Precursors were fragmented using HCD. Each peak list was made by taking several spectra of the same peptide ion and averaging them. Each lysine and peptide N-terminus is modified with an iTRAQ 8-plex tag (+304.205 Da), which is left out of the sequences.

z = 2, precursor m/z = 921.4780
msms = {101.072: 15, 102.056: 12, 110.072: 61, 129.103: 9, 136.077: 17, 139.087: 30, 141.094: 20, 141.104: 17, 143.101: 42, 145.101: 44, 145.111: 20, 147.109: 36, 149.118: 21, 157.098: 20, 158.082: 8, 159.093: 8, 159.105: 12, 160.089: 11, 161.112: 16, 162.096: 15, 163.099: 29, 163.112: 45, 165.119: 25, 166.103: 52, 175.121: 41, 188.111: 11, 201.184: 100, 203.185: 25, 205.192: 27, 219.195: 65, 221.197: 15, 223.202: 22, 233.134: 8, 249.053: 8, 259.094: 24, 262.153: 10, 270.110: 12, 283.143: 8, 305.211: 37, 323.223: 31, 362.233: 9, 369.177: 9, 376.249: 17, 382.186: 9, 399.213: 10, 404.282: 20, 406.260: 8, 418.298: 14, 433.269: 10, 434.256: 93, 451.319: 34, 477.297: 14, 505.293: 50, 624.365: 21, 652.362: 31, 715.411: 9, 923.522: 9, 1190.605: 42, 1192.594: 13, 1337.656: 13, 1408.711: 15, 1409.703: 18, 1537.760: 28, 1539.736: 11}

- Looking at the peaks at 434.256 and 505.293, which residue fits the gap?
  The gap equals 71.037 and corresponds to alanine (A), which has a residue mass of 71.037.

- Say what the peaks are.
  175.121 y1, 262.153 y2, 399.213 y3, 1190.605 y10, 1337.656 y11, 1408.711 y12, 434.256 b1, 505.293 b2, 652.362 b3, 382.186 y3-17, 406.260 a1, 477.297 a2, 624.365 a3, 270.110 internal PGD, 369.177 internal PGDV, 102.056 E immonium, 110.072 H immonium, 136.077 Y immonium, 305.211 tag ion, 1409.703 y12 isotope

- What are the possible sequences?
  EAFPGDVFYLHSR (almost certain)

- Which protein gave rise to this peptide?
  ATP synthase subunit alpha (atpA, P0ABB0), residues 284 to 296.

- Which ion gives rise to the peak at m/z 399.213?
  The peak at m/z 399.213 comes from y3, that is, the last 3 residues (HSR), charge 1+.

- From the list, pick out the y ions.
  y1, y2, y3, y10, y11 and y12.